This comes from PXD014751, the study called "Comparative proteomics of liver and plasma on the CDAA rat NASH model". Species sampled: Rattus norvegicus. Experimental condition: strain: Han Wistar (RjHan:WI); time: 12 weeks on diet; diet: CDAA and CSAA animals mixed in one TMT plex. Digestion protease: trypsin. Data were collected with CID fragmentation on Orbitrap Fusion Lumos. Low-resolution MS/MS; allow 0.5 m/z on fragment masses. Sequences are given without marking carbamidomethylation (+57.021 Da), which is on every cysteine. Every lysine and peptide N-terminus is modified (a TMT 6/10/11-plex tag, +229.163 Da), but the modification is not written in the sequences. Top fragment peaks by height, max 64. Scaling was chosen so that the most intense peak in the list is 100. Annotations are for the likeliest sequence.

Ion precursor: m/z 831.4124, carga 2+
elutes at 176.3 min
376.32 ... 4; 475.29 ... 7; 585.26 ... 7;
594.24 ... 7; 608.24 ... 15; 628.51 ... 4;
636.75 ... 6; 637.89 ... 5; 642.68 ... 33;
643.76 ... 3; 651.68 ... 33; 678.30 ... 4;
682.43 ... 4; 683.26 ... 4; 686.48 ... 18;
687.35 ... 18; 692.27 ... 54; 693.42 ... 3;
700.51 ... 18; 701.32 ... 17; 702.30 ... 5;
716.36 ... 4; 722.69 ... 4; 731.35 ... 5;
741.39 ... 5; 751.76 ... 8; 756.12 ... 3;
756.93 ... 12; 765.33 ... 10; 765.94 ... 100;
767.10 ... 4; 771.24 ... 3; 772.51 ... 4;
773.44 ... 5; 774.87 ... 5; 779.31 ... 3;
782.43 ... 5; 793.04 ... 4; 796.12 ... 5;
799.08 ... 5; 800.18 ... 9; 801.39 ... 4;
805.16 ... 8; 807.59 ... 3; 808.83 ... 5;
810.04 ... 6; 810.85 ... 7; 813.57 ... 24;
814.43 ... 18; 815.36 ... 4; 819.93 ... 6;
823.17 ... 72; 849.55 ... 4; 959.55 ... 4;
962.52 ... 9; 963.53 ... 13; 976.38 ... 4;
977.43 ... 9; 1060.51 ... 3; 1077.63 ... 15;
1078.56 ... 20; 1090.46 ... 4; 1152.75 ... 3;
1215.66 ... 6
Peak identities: y5 585.26, b9++ 651.68, y6-H2O 682.43, b4 686.48, y6 700.51, y7 813.57, b5 849.55, y8-NH3 959.55, b6 962.52, y8 976.38, b7 1077.63
Likeliest peptide: EVLDYIDHSVEN - 99%
Modified residues: only the fixed ones
Molecular formula: C70[13C]4H113N16[15N]O26
Calculated monoisotopic mass: 1660.8147 Da
Error: -2.7 ppm
Explained intensity: 20%
Protein match: Cytochrome P450 2B3 (Cyp2b3, P13107)
Measured neutral mass: 1660.810 Da
Cleavage: one end was not made by the enzyme